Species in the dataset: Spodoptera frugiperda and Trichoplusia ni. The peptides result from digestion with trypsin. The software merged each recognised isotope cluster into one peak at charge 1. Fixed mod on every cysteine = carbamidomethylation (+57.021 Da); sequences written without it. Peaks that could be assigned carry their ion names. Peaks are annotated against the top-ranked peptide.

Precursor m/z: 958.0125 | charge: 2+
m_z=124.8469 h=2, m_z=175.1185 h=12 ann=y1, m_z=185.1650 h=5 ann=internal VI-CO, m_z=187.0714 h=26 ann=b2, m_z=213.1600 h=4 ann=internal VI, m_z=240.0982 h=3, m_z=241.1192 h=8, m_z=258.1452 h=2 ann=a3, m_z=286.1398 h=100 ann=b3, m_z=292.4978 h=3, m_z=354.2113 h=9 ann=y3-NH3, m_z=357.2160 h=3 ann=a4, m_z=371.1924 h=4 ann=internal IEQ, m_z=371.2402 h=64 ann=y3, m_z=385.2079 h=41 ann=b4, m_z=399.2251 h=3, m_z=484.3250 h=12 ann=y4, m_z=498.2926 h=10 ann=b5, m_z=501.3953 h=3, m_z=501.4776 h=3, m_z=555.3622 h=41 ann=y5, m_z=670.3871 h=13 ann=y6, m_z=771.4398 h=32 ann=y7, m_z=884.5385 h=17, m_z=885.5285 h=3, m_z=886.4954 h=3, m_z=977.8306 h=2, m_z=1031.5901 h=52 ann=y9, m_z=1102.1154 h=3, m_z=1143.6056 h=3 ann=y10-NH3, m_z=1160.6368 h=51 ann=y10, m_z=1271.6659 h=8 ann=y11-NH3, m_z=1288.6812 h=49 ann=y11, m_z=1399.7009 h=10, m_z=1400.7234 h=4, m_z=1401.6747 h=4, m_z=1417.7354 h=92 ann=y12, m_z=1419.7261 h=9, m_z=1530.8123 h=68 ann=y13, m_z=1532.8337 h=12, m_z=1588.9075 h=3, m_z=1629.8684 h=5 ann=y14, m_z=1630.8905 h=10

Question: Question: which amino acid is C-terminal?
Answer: Arginine [R].

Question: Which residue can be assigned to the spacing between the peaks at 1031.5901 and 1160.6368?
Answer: Measured gap 129.0467 versus residue mass 129.0426: a match to glutamate (E).

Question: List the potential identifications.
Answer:
#1 DAVVIEQEFLTDALPVR [almost certain]

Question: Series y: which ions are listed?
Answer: y1, y3, y4, y5, y6, y7, y9, y10, y11, y12, y13 and y14.

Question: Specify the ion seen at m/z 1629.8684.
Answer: m/z 1629.8684 is assigned as y14, that is, the last 14 residues (VIEQEFLTDALPVR), charge 1+.

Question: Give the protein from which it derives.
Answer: ribonucleoside-diphosphate reductase (SFRICE_000148, A0A2H1W8N5, Spodoptera frugiperda), residues 282 to 298; it is shared, with other genes numbering 2.